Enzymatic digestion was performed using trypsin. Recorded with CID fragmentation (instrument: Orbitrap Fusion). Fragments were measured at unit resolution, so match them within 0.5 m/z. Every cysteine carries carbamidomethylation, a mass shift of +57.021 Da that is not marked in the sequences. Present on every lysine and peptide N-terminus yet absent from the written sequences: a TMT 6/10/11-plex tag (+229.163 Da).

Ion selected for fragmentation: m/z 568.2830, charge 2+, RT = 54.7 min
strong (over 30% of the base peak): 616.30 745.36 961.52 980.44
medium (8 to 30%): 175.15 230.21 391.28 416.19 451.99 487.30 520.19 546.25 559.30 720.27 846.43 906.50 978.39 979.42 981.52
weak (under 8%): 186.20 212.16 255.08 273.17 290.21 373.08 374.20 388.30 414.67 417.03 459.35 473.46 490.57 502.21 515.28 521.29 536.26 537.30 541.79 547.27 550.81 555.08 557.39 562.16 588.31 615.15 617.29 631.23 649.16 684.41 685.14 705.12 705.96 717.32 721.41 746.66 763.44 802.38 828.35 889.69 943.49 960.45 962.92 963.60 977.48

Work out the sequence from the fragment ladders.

Converting the precursor at m/z 568.2830 (2+) to neutral mass gives 1134.551 Da.

y series, read from the C-terminus, beginning at water plus a proton (19.018):
y1 175.15: +156.13 = R
y2 290.21: +115.06 = D
y3 391.28: +101.07 = T
y4 520.19: +128.91 = E
y6 720.27: +200.08 = a gap that could be A + E, or L/I + S, or T + V
Going from the last y ion to the whole peptide (MH+): 415.29 = W with the terminal +229.16

Series: b; read from: N-terminus; start: a proton (1.007):
b1 416.19: +415.18 = W with the terminal +229.16
b2 487.30: +71.11 = A
b3 616.30: +129.00 = E
b4 745.36: +129.06 = E
b5 846.43: +101.07 = T
b6 961.52: +115.09 = D
Last b -> MH+ - H2O (whole peptide): 156.03 = R

The peptide comes out as WAEETDR, calculated mass 1134.551 Da.

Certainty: 0.99
Peak identities: y1 +R at 175.15, y2 +D at 290.21, y3 +T at 391.28, y4 +E at 520.19, y6 +AE at 720.27, b1 +W at 416.19, b2 +A at 487.30, b3 +E at 616.30, b4 +E at 745.36, b5 +T at 846.43, b6 +D at 961.52, y2-NH3 at 273.17, y3-NH3 at 374.20, y4-H2O at 502.21, y5-H2O at 631.23, b5-H2O at 828.35, b6-H2O at 943.49, a1 at 388.30, a2 at 459.35, a3 at 588.31, precursor-H2O 2+ at 559.30, b1 isotope at 417.03, y4 isotope at 521.29, b3 isotope at 617.29, y6 isotope at 721.41